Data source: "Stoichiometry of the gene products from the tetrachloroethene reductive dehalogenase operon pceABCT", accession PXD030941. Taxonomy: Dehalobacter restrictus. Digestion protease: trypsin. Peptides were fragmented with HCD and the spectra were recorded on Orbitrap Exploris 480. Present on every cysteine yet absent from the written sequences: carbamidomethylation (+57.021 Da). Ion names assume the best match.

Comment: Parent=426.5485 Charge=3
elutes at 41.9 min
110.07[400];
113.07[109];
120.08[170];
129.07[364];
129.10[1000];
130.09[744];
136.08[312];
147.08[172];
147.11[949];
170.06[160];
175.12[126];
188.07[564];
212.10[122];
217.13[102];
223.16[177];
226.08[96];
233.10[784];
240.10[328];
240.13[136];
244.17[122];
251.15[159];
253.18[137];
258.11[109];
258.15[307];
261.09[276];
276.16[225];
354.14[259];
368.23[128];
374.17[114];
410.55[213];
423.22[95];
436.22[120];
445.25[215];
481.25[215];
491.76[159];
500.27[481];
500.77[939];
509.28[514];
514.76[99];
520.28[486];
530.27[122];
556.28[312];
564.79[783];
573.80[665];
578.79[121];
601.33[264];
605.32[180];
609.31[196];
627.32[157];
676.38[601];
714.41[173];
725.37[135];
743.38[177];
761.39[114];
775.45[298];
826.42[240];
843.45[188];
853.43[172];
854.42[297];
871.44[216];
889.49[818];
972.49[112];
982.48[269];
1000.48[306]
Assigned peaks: 129.10 (y1-H2O), 147.11 (y1), 500.77 (y8-NH3++), 889.49 (y7), 233.10 (a2), 564.79 (y9-H2O++), 130.09 (y1-NH3), 573.80 (y9++), 676.38 (y5), 509.28 (y8++), 520.28 (y4), 500.27 (y8-H2O++), 240.10 (internal EQ-H2O), 258.15 (y2-H2O), 775.45 (y6), 261.09 (b2), 276.16 (y2), 445.25 (y7++), 120.08 (imm(F)), 530.27 (internal RPFE), 374.17 (internal PFE), 258.11 (internal EQ), 423.22 (y3)
Possible identities:
#1 MEQNVRPFEK, probability 99%
Modifications: none; Chemical formula: C55H88N16O17S; Intensity explained: 58%; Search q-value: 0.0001; From protein: Uncharacterized protein (GQ588_11020, A0A857DLX4); Residues: 1-10; Order not fixed by the main ion series: none